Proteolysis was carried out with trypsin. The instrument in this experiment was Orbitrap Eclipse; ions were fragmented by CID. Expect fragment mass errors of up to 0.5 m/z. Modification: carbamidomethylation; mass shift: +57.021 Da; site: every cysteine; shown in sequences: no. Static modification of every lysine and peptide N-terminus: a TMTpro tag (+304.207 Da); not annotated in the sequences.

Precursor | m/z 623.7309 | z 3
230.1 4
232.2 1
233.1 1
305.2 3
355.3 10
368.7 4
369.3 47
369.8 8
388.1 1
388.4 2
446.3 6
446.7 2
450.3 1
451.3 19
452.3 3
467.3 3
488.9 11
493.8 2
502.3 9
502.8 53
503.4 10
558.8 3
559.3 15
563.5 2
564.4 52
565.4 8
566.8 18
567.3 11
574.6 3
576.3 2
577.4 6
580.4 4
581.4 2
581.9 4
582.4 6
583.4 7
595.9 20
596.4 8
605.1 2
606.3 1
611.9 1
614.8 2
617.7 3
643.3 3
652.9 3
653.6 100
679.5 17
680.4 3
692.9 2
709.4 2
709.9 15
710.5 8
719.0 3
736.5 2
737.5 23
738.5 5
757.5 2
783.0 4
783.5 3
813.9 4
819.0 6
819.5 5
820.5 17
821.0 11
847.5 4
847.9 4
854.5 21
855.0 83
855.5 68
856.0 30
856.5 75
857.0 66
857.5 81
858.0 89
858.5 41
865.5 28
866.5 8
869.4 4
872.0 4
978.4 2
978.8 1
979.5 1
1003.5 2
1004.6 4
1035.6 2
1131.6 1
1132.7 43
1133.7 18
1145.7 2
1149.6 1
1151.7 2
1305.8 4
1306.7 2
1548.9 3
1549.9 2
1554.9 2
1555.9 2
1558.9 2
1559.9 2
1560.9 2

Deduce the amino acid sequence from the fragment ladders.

Taking the precursor at m/z 623.7309 with its charge of 3+, we get a neutral mass of 1868.171 Da.

y ladder from the C-terminus, baseline water + proton = 19.018:
y1 451.3: +432.3 = K(+304.21)
y2 564.4: +113.1 = L/I
y3 679.5: +115.1 = D
y4 865.5: +186.0 = W
y6 1035.6: +170.1 = possibly A + V, or G + L/I (order not shown)
y7 1132.7: +97.1 = P
From the last y ion up to MH+: 736.5 = K(+304.21) with the terminal +304.21

b ladder as read from the N-terminus, with a proton (1.007) as the base:
b1 737.5: +736.5 = K(+304.21) with the terminal +304.21
b ion 1004.6: +267.1 = unidentified residues
b ion 1305.8: +301.2 = possibly D + W (order not shown)
Remaining mass between the last b ion and MH+ - H2O: 545.4 = possibly K(+304.21) + L/I (order not shown)

So far the sequence reads KP<gap 170.1>WDLK, with masses in place of the unread parts. Leu and Ile weigh the same, so both are written L.

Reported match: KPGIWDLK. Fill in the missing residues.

170.1 Da is GI, whose residues add up to 170.106.
Calculated mass 1868.171 Da; observed 1868.171 Da.

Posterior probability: 0.99
Fragment matches: b1^2 = 369.3; b3^2 = 446.3; y1 = 451.3; y1 isotope = 452.3; b4^2 = 502.8; y2 = 564.4; y2 isotope = 565.4; y7^2 = 566.8; b5^2 = 595.9; b6^2 = 653.6; y3 = 679.5; y3 isotope = 680.4; a1 = 709.4; b7^2 = 709.9; b1 = 737.5; b1 isotope = 738.5; y4-H2O = 847.5; y4 = 865.5; y4 isotope = 866.5; b4 = 1004.6; y6 = 1035.6; y7 = 1132.7; y7 isotope = 1133.7; b6 = 1305.8; b6 isotope = 1306.7